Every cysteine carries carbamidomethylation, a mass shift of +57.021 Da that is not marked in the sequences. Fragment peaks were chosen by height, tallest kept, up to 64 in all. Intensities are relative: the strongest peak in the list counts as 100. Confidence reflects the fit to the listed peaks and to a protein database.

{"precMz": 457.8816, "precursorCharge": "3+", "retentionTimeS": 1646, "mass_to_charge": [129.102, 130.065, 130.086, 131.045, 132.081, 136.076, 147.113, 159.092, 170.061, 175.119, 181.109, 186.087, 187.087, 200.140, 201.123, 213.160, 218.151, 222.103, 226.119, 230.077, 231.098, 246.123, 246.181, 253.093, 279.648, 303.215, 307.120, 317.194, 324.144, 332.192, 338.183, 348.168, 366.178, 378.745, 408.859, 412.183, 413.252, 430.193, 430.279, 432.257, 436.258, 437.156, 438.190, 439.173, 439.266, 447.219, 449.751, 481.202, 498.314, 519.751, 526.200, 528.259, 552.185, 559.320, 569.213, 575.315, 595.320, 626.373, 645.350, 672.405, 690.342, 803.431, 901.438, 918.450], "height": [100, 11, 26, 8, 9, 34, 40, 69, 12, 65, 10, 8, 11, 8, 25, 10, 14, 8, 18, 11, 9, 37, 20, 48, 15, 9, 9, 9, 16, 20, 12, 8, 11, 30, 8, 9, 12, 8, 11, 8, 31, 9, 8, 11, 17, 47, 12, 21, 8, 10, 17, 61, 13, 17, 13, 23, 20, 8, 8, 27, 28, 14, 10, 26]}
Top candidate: [+43.0058]-SWHDIDKDNAK
ID confidence: almost certain
PTMs: carbamylation on the N-terminus
Elemental formula: C58H86N18O21
Calculated mass: 1370.6215 Da
Share of listed intensity explained: 48%
Bond coverage: 10 of 10
Precursor neutral mass: 1370.623 Da
Residues whose order the peaks leave open: none
Annotation: y1 147.113 | y2 218.151 | y3 332.192 | y4 447.219 | y5 575.315 | y6 690.342 | y7 803.431 | y8 918.450 | y9(2+) 528.259 | b1 131.045 | b4 569.213 | y1-18 129.102 | y1-17 130.086 | y2-18 200.140 | y2-17 201.123 | y4-17 430.193 | y5-17(2+) 279.648 | y8-17 901.438 | y9-17(2+) 519.751 | int(HDI) 366.178 | int(WHD) 439.173 | int(HDID) 481.202 | W immonium 159.092

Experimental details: Sample from Homo sapiens. Recorded for this sample: clinical group: histologically normal; time: fetal; material: ovary; extract: basic reversed-phase peptide fractionation; method: basic reversed-phase fractionation, LTQ Orbitrap Elite; fraction: 19. Digestion: trypsin. Peptide fragmentation: HCD.